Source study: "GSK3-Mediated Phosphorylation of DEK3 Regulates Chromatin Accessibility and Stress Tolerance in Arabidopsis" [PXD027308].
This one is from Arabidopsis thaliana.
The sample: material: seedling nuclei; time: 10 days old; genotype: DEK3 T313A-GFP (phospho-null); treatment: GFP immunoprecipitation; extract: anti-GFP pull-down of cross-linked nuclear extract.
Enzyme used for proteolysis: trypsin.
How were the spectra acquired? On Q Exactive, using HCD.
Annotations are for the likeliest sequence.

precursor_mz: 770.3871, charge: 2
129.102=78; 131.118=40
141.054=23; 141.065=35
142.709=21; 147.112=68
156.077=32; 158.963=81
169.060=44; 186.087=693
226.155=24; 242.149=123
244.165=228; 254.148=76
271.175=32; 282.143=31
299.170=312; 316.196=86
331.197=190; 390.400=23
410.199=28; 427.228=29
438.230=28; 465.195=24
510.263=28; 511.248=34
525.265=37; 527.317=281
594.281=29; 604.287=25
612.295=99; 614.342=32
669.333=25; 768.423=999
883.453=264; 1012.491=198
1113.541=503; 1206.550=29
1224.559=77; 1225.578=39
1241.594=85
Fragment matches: 129.102: y1-H2O, 147.112: y1, 169.060: b2-NH3, 186.087: b2, 226.155: y2-H2O, 242.149: internal LQ, 244.165: y2, 271.175: a3, 282.143: b3-NH3, 299.170: b3, 331.197: y3, 410.199: b4-NH3, 427.228: b4, 438.230: internal PGSPV, 510.263: b5-H2O, 511.248: b5-NH3, 525.265: internal PGSPVS, 527.317: y5, 612.295: y12-H2O++, 614.342: y6, 669.333: y13-NH3++, 768.423: y8, 883.453: y9, 1012.491: y10, 1113.541: y11, 1224.559: y12-NH3, 1241.594: y12
Peptide: ANLQTEDPGSPVSPK (99%)
Elemental formula: C65H106N18O25
Calculated monoisotopic mass: 1538.7577 Da
Precursor mass error: +1.3 ppm
Bonds covered: 11 of 14
Measured neutral mass: 1538.760 Da
Order not fixed by the main ion series: A1-N2, P8-G9, P11-V12